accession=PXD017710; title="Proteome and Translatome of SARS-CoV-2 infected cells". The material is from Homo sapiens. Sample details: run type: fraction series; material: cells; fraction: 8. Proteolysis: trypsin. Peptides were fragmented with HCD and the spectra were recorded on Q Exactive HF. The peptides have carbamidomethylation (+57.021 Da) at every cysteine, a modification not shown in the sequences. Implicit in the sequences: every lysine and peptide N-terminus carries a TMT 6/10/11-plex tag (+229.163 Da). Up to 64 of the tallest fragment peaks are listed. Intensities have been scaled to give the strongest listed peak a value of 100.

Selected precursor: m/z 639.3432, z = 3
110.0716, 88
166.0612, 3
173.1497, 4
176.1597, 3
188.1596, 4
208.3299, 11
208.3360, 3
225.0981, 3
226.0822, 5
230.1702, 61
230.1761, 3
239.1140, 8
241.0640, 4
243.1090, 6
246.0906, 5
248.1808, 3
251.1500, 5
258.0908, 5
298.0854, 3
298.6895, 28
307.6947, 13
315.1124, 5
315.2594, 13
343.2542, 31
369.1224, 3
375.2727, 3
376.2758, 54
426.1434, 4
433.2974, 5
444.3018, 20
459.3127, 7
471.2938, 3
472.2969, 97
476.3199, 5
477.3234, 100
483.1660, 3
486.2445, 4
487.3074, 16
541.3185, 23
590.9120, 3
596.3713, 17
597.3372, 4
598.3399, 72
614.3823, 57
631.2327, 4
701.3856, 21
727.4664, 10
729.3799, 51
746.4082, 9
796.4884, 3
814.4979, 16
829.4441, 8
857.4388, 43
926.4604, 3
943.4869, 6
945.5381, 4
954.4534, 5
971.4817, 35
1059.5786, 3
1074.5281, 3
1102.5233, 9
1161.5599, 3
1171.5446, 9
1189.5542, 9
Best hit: LES(-18.01)GMQNMSIHTK [high]
Calculated mass: 1915.0061 Da | Precursor error: +0.9 ppm | Matched intensity: 88% | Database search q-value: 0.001 | Source protein: Keratin, type II cytoskeletal 8 (KRT8, P05787) | Position in protein: 402-414 | Protein's organism: Homo sapiens | Order not shown by the fragments: none
Matched peaks: imm H = 110.0716, cleaved tag = 230.1702, internal HT = 239.1140, internal QN = 243.1090, internal NM = 246.0906, internal IH = 251.1500, internal S(-18.01)GM = 258.0908, y3-H2O++ = 298.6895, y3++ = 307.6947, a1 = 315.2594, b1 = 343.2542, y1 = 376.2758, a2 = 444.3018, y2-H2O = 459.3127, b2 = 472.2969, y2 = 477.3234, b3 = 541.3185, y3-H2O = 596.3713, b4 = 598.3399, y3 = 614.3823, a5 = 701.3856, y4 = 727.4664, b5 = 729.3799, y5-H2O = 796.4884, y5 = 814.4979, a6 = 829.4441, b6 = 857.4388, a7 = 943.4869, y6 = 945.5381, b7-NH3 = 954.4534, b7 = 971.4817, y7 = 1059.5786, a8 = 1074.5281, b8 = 1102.5233, a9 = 1161.5599, b9-H2O = 1171.5446, b9 = 1189.5542